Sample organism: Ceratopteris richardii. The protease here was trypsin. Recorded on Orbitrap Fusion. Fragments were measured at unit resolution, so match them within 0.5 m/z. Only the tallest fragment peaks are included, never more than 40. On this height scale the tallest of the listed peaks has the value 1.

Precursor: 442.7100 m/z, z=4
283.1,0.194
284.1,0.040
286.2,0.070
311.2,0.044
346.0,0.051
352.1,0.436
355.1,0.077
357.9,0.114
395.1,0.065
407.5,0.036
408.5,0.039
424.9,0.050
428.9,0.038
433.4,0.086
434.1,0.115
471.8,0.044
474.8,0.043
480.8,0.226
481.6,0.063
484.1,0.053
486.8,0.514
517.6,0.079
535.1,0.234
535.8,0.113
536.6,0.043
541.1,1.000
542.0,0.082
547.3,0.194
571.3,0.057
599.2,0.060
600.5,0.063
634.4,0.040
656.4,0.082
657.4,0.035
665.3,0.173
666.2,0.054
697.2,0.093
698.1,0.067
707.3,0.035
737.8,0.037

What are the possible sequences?
* FYKEEEKNESEHAK, probability 99%

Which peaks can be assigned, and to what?
283.1 a2; 311.2 b2; 352.1 y9-H2O+++; 355.1 y3; 357.9 y9+++; 484.1 y4; 486.8 y12+++; 535.1 b8++ or y13-H2O+++; 541.1 y13+++; 571.3 y5; 599.2 b9++; 656.4 y11-H2O++; 665.3 y11++; 697.2 b5; 707.3 b11++

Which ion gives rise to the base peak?
The identity of the m/z 541.1 peak is y13+++: the last 13 residues (YKEEEKNESEHAK), charge 3+.

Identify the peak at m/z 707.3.
You are looking at b11++ at m/z 707.3, which corresponds to the first 11 residues (FYKEEEKNESE), charge 2+.

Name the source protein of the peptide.
Phosphoglycerate kinase (KP509_10G078900, A0A8T2TYZ2), residues 217 to 230.

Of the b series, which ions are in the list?
b2, b5, b9 and b11.